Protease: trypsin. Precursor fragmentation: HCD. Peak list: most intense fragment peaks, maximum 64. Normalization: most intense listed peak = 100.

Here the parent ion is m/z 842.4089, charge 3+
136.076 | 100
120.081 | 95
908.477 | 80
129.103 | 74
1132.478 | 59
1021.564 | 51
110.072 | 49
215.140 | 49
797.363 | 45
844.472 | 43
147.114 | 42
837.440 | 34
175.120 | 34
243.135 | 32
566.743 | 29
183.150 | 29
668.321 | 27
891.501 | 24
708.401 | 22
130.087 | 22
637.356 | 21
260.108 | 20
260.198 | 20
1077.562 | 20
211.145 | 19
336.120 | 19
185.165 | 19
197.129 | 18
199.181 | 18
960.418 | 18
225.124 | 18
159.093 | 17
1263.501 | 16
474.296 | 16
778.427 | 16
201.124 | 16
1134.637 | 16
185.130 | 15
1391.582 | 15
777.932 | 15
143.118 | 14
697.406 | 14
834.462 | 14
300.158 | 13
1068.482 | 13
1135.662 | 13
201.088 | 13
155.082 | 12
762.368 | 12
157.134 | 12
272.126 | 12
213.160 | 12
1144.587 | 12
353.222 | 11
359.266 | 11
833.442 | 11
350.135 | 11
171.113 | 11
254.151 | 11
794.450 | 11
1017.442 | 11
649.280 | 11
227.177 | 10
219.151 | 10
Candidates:
1. M(+15.99)VHNGIEYGDMQLIAEAYDVLK (firm)
Intensity explained: 69% | Bond coverage: 16 of 21 | Precursor neutral mass: 2524.205 Da | Residues whose order the peaks leave open: M1-I6
Marked peaks:
136.076 | 100 Y immonium
120.081 | 95 n/a
908.477 | 80 y8
129.103 | 74 y1-H2O
1132.478 | 59 b10
1021.564 | 51 y9
110.072 | 49 H immonium
215.140 | 49 int(IE-CO)
797.363 | 45 b7
844.472 | 43 n/a
147.114 | 42 y1
837.440 | 34 y7
175.120 | 34 n/a
243.135 | 32 int(IE)
566.743 | 29 b10++
183.150 | 29 n/a
668.321 | 27 b6
891.501 | 24 n/a
708.401 | 22 y6
130.087 | 22 y1-NH3
637.356 | 21 y5
260.108 | 20 int(MQ)
260.198 | 20 y2
1077.562 | 20 n/a
211.145 | 19 n/a
336.120 | 19 int(YGD)
185.165 | 19 int(VL-CO)
197.129 | 18 n/a
199.181 | 18 int(LI-CO)
960.418 | 18 b8
225.124 | 18 int(IE-H2O)
159.093 | 17 n/a
1263.501 | 16 b11
474.296 | 16 y4
778.427 | 16 n/a
201.124 | 16 n/a
1134.637 | 16 y10
185.130 | 15 int(IA)
1391.582 | 15 b12
777.932 | 15 n/a
143.118 | 14 int(GI-CO)
697.406 | 14 n/a
834.462 | 14 n/a
300.158 | 13 int(GIE)
1068.482 | 13 b10-CH4SO
1135.662 | 13 n/a
201.088 | 13 int(AE)
155.082 | 12 n/a
762.368 | 12 n/a
157.134 | 12 int(IA-CO)
272.126 | 12 int(AEA)
213.160 | 12 int(VL)
1144.587 | 12 n/a
353.222 | 11 n/a
359.266 | 11 y3
833.442 | 11 n/a
350.135 | 11 int(EYG)
171.113 | 11 int(GI)
254.151 | 11 n/a
794.450 | 11 n/a
1017.442 | 11 b9
649.280 | 11 n/a
227.177 | 10 int(LI)
219.151 | 10 n/a